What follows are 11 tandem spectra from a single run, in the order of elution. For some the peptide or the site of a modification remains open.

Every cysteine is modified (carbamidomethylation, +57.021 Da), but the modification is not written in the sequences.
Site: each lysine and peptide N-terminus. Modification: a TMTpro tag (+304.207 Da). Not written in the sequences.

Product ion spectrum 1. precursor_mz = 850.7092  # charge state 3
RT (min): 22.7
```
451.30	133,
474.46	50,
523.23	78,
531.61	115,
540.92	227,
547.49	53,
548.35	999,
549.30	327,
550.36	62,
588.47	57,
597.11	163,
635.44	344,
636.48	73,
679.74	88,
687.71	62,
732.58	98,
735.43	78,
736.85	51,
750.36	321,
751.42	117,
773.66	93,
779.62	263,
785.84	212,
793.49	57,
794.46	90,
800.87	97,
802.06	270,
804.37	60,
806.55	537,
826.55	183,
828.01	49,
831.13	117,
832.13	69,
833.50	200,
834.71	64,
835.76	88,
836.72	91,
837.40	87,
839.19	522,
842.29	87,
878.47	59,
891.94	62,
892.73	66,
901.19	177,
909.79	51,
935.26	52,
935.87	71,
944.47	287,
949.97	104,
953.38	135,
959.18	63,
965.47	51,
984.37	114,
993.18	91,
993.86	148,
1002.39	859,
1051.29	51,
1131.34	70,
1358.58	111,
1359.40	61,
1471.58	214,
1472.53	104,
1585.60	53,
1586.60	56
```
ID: SASS(ph)DTS(ph)EELNSQDSPK, probability 0.40; else SASS(ph)DT(ph)SEELNSQDSPK, probability 0.15; else SASSDT(ph)S(ph)EELNSQDSPK, probability 0.15; else SAS(ph)SDTS(ph)EELNSQDSPK, probability 0.10
Fragment assignments, assuming the first:
- y1, 451.30
- y2, 548.35
- y2 isotope, 549.30
- b3, 550.36
- y8^2+, 597.11
- y3, 635.44
- y3 isotope, 636.48
- b9^2+, 679.74
- y4, 750.36
- y4 isotope, 751.42
- b11^2+, 793.49
- a5, 804.37
- b12-H2O^2+, 828.01
- b12^2+, 836.72
- y5, 878.47
- b13-H2O^2+, 891.94
- b13^2+, 901.19
- b15-H3PO4^2+, 953.38
- y6, 965.47
- b9, 1358.58
- b9 isotope, 1359.40
- b10, 1471.58
- b10 isotope, 1472.53
- b11, 1585.60
- b11 isotope, 1586.60

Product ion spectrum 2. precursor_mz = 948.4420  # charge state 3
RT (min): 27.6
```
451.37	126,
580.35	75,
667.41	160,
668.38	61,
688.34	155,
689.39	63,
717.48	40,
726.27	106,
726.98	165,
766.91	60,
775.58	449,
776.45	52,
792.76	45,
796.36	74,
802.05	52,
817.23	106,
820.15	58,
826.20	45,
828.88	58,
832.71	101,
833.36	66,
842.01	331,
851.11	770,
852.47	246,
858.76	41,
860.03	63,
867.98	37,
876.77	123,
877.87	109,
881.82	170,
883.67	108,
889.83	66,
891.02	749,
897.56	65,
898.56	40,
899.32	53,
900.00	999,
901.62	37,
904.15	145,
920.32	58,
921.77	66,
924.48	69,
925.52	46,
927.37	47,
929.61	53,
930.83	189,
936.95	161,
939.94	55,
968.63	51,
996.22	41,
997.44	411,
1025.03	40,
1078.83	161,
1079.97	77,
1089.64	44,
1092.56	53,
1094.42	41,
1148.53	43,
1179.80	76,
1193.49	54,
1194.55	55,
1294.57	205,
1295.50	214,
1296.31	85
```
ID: TGGPAYGPSSDPSTAS(ph)ETESEK, probability 0.75; else TGGPAYGPSSDPST(ph)ASETESEK, probability 0.10; else TGGPAYGPSSDPSTASET(ph)ESEK, probability 0.10; else TGGPAYGPSSDPS(ph)TASETESEK, probability 0.05
Fragment assignments, assuming the first:
- y1, 451.37
- y2, 580.35
- y3, 667.41
- y3 isotope, 668.38
- b5, 688.34
- b5 isotope, 689.39
- y11-H3PO4^2+, 726.27
- y10^2+, 726.98
- y11^2+, 775.58
- y4, 796.36
- y12^2+, 832.71
- y13^2+, 876.77
- y5, 897.56
- y5 isotope, 898.56
- y15^2+, 968.63
- y17^2+, 1078.83
- b9, 1092.56
- y7, 1193.49
- b11, 1294.57

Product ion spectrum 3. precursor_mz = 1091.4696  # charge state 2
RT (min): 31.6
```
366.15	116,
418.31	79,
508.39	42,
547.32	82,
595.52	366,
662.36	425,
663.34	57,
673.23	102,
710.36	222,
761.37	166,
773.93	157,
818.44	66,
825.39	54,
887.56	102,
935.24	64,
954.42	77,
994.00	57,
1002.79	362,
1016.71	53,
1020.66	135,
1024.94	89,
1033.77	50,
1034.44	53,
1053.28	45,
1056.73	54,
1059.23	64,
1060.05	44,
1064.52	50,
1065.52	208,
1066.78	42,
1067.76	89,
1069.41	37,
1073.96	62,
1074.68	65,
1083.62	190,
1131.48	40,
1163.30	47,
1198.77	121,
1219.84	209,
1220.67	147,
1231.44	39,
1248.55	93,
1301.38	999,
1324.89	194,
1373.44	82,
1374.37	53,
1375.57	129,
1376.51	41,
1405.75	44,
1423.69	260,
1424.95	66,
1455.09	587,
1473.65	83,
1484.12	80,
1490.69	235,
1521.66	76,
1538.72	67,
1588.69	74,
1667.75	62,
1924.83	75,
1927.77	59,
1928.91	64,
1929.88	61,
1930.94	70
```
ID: not identified

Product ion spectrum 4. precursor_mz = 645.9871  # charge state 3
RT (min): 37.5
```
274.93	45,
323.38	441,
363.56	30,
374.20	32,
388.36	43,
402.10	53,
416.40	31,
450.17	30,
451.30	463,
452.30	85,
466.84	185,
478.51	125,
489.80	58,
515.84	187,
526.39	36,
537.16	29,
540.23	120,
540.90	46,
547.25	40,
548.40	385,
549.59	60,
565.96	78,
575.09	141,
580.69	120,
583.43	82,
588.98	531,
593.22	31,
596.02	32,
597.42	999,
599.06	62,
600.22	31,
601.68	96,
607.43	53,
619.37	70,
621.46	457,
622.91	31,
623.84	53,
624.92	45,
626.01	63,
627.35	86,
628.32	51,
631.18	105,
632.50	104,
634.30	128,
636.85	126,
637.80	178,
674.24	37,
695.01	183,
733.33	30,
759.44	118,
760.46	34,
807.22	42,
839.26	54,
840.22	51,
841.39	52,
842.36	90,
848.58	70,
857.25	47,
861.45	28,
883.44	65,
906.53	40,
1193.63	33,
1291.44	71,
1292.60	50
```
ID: S(ph)YHEEFNPPK, probability 0.99
Matched intensity: 59%
Order taken from the database: S1-E5
Fragment assignments:
- y3^2+, 323.38
- b4-H3PO4^2+, 402.10
- y1, 451.30
- y1 isotope, 452.30
- b5-H3PO4^2+, 466.84
- b5^2+, 515.84
- b2-H3PO4, 537.16
- b6-H3PO4^2+, 540.23
- y2, 548.40
- y2 isotope, 549.59
- b6-H2O^2+ or b6-NH3^2+, 580.69
- b6^2+, 588.98
- b7-H3PO4^2+, 597.42
- y3-H2O, 627.35
- b3-H3PO4, 674.24
- b8^2+, 695.01
- y4, 759.44
- y4 isotope, 760.46
- b4-H2O, 883.44
- y5, 906.53
- b7-H3PO4, 1193.63
- b7, 1291.44
- b7 isotope, 1292.60

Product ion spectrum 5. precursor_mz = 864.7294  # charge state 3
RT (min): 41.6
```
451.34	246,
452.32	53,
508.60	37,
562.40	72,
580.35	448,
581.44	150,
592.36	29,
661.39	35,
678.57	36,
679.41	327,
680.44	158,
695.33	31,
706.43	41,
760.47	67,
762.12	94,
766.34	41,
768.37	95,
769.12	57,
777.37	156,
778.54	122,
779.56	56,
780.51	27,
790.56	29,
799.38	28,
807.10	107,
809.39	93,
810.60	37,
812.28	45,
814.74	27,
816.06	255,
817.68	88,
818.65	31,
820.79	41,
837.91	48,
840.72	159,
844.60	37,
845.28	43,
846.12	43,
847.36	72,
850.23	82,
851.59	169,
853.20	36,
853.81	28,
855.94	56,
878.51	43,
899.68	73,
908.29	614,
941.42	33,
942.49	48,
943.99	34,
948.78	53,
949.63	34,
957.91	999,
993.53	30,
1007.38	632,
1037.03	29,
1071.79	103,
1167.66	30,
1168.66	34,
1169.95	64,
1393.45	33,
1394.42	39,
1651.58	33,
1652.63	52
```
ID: TADSSSS(ph)EDEEEYVVEK, probability 0.60; else TADS(ph)SSSEDEEEYVVEK, probability 0.15; else TADSSS(ph)SEDEEEYVVEK, probability 0.15
Fragment assignments, assuming the first:
- y1, 451.34
- y1 isotope, 452.32
- y2-H2O, 562.40
- y2, 580.35
- y2 isotope, 581.44
- b3, 592.36
- y3 or b4, 679.41
- y4-H2O, 760.47
- b11^2+, 762.12
- b5, 766.34
- b12-H3PO4^2+, 777.37
- y4, 778.54
- y4 isotope, 779.56
- b12-H2O^2+ or b12-NH3^2+, 817.68
- b13^2+ or b14-H3PO4^2+, 908.29
- b15^2+, 1007.38
- b16^2+, 1071.79
- b10, 1393.45
- b12, 1651.58

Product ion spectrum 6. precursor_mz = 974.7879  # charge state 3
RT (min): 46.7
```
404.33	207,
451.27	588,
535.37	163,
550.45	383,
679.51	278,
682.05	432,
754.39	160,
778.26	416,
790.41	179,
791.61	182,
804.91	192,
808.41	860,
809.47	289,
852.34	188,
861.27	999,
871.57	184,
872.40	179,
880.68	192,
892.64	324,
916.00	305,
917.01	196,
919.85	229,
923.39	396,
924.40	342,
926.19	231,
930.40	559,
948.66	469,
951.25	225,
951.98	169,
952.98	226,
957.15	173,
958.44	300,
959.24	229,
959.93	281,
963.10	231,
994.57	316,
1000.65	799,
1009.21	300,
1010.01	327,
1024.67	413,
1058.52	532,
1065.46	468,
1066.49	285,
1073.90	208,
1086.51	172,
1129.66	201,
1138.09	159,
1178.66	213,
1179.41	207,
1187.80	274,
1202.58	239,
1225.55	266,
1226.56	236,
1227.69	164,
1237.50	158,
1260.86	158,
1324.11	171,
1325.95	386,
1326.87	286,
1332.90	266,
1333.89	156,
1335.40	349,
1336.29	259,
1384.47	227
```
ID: VMSSS(ph)NPDLTGSHCAADEEVK, probability 0.40; else VMSS(ph)SNPDLTGSHCAADEEVK, probability 0.25; else VMS(ph)SSNPDLTGSHCAADEEVK, probability 0.20; else VMSSSNPDLTGS(ph)HCAADEEVK, probability 0.10
Fragment assignments, assuming the first:
- b1, 404.33
- y1, 451.27
- b2, 535.37
- y2, 550.45
- y3, 679.51
- y9^2+, 682.05
- b5-H3PO4, 778.26
- y4-H2O, 790.41
- y4, 808.41
- y4 isotope, 809.47
- y13^2+, 861.27
- b14-H3PO4^2+, 880.68
- b15-H3PO4^2+, 916.00
- y5, 923.39
- y6, 994.57
- b16^2+, 1000.65
- b17-H3PO4^2+, 1009.21
- y7, 1065.46
- y7 isotope, 1066.49
- b19-H3PO4^2+, 1138.09
- b20-H3PO4^2+, 1187.80
- b8, 1202.58
- y8, 1225.55
- y8 isotope, 1226.56

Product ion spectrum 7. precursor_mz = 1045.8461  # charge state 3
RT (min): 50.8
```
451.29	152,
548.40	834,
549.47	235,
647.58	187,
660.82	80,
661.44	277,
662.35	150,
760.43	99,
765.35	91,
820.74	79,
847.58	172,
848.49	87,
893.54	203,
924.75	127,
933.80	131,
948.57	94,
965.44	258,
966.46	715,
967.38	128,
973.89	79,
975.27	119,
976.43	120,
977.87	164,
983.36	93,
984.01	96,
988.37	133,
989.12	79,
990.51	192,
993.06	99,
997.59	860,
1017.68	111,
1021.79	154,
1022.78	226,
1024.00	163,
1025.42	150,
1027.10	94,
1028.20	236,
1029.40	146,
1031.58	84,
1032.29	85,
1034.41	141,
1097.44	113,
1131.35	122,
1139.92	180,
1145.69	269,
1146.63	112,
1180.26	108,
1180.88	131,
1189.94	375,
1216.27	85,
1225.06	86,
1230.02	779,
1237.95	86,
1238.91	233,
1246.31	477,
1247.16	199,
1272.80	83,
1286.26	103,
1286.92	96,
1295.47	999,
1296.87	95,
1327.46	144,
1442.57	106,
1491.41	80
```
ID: RADNCSPVAEEETTGS(ph)AESVLPK, probability 0.60; else RADNCSPVAEEETT(ph)GSAESVLPK, probability 0.15; else RADNCSPVAEEET(ph)TGSAESVLPK, probability 0.10
Fragment assignments, assuming the first:
- y1, 451.29
- y2, 548.40
- y2 isotope, 549.47
- y3, 661.44
- y3 isotope, 662.35
- y4, 760.43
- y5, 847.58
- y5 isotope, 848.49
- y15^2+, 966.46
- b6-H2O, 990.51
- b17-H3PO4^2+, 1031.58
- b20^2+, 1237.95

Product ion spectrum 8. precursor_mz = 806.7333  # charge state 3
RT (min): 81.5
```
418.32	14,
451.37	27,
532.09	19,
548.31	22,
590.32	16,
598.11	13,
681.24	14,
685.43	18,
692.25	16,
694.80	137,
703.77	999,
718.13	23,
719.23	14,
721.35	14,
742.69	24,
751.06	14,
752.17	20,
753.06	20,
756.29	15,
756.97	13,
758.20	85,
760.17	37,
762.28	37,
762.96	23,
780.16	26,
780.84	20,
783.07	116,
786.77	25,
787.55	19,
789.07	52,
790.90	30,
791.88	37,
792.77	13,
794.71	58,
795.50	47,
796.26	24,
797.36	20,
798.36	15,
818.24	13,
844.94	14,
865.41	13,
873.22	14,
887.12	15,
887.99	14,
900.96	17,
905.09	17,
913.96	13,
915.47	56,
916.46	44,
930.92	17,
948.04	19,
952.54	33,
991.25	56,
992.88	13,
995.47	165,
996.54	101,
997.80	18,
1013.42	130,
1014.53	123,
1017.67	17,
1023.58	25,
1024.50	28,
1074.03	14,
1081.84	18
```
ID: LLS(ph)DSLPPSTGTFQEAQSR, probability 0.65; else LLSDS(ph)LPPSTGTFQEAQSR, probability 0.15; else LLSDSLPPS(ph)TGTFQEAQSR, probability 0.05
Fragment assignments, assuming the first:
- y13-NH3^2+ or y13-H2O^2+, 694.80
- y13^2+, 703.77
- y14^2+, 760.17
- b6-H2O, 995.47
- b6-H2O isotope, 996.54
- b6, 1013.42
- y9, 1023.58

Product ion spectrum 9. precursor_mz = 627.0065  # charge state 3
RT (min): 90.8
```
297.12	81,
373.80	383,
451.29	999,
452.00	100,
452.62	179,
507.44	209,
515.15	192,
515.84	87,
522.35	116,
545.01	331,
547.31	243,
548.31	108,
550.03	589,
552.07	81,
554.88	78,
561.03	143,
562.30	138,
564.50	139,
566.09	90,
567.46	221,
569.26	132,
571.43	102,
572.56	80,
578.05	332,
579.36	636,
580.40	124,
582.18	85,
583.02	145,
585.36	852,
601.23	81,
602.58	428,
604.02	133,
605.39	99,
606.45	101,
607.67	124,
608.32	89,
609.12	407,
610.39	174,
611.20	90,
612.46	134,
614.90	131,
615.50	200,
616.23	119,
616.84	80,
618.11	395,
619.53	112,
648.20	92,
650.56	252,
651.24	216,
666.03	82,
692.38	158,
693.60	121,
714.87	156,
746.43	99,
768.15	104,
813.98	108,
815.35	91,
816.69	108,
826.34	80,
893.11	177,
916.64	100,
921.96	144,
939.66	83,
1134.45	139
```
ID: SSEDLLS(ph)ALQK, probability 0.45; else SS(ph)EDLLSALQK, probability 0.10
Fragment assignments, assuming the first:
- y1, 451.29
- y6^2+, 522.35
- b7-H2O^2+, 550.03
- y2-NH3, 562.30
- y2, 579.36
- b8-H2O^2+, 585.36
- b3, 608.32
- b10-H3PO4^2+, 666.03
- y3, 692.38
- b10^2+, 714.87
- y4-NH3, 746.43

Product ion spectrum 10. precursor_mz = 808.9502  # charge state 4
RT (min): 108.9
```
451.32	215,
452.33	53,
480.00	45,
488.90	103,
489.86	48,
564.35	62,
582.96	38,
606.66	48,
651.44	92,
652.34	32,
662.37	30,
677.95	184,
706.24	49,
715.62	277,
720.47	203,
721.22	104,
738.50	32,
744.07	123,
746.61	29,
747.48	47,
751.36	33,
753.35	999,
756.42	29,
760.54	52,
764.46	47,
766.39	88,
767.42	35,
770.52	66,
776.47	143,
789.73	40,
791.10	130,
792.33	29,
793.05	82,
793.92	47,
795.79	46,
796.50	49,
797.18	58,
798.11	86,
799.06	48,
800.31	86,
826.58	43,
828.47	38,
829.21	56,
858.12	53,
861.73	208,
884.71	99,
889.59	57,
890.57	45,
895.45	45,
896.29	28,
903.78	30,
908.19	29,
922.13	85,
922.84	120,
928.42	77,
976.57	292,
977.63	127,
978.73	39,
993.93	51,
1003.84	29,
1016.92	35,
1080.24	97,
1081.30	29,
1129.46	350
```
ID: QATQFLHKDS(ph)ADLLPLDSLK, probability 0.75; else QAT(ph)QFLHKDSADLLPLDSLK, probability 0.15
Fragment assignments, assuming the first:
- y1, 451.32
- y1 isotope, 452.33
- y6^2+, 488.90
- y2, 564.35
- y3, 651.44
- y3 isotope, 652.34
- b12^3+, 677.95
- b14^3+, 753.35
- y4, 766.39
- y4 isotope, 767.42
- b17^3+, 861.73
- y6, 976.57
- y6 isotope, 977.63
- b14-H3PO4^2+, 1080.24
- b14^2+, 1129.46

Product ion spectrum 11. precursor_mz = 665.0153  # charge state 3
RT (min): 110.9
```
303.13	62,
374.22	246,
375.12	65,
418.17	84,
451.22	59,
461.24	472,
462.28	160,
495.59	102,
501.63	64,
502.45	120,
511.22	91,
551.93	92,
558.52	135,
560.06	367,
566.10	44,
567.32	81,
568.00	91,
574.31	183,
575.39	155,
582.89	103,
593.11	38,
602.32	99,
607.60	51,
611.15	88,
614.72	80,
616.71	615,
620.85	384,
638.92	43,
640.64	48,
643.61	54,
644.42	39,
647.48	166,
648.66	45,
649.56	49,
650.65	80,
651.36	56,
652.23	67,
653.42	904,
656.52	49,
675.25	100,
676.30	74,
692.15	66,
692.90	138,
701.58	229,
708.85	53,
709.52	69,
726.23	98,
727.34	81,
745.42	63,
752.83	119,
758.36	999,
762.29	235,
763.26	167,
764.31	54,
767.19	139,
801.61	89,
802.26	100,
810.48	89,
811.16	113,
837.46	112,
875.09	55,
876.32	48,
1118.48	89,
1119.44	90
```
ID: LFSS(ph)LGELSTISAQR, probability 0.75; else LFS(ph)SLGELSTISAQR, probability 0.20
Fragment assignments, assuming the first:
- y2, 303.13
- y3, 374.22
- y3 isotope, 375.12
- y4, 461.24
- y4 isotope, 462.28
- b7-H3PO4^2+, 511.22
- b7^2+, 560.06
- b8-H3PO4^2+, 567.32
- y5, 574.31
- b9-H3PO4^2+, 611.15
- b8^2+, 616.71
- b3, 652.23
- y6, 675.25
- b10-H2O^2+, 701.58
- b11-H2O^2+, 758.36
- y7, 762.29
- b11^2+, 767.19
- b12-H2O^2+, 801.61
- b12^2+, 810.48
- b7, 1118.48

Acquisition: The sample was sourced from Mus musculus. Sample details: strain: Collaborative Cross strains (mixed in multiplex); material: kidney; treatment: fasted 6 hours; extract: Fe-NTA phosphopeptide enrichment; multiplexed samples: male and female mice of 58 Collaborative Cross strains plus pooled reference. Enzymatic digestion was performed using trypsin. Fragmentation by CID. The fragment scans are low resolution (about ±0.5 m/z).